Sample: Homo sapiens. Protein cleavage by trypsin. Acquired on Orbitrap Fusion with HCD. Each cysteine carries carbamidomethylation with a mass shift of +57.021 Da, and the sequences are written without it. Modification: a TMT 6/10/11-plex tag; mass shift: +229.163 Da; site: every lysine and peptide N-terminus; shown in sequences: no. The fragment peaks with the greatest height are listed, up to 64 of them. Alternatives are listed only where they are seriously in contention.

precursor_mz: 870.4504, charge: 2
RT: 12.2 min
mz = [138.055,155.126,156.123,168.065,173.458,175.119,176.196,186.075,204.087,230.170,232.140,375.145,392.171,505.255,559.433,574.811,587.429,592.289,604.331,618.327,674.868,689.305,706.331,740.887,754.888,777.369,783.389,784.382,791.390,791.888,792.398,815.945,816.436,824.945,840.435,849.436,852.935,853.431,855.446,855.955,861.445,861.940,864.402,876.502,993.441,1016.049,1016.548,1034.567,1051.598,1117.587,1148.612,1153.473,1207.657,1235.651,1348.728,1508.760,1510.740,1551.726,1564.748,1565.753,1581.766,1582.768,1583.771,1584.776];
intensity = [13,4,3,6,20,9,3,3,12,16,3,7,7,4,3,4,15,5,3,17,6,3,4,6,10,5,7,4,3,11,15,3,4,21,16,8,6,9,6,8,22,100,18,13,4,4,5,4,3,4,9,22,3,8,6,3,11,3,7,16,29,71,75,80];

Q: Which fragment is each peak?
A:
861.940: precursor-NH3++
861.445: precursor-H2O++
1153.473: y_10
864.402: y_8
618.327: b_7++
230.170: tag ion
587.429: b_1
876.502: b_3
754.888: b_9++
1148.612: b_6
175.119: y_1
1235.651: b_7
392.171: y_3
375.145: y_3-NH3
783.389: b_10++
1348.728: b_8
674.868: b_8++
592.289: y_5
777.369: y_7
993.441: y_9
1034.567: b_5
574.811: b_6++
505.255: y_4
706.331: y_6
559.433: a_1
232.140: y_2
1207.657: a_7
689.305: y_6-NH3
1508.760: b_9

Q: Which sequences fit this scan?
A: KCESANSICGR
Assignment confidence: firm, 99%

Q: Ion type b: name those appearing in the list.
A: b1, b3, b5, b6, b7, b8, b9 and b10.

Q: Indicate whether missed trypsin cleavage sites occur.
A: n = 1; after K1.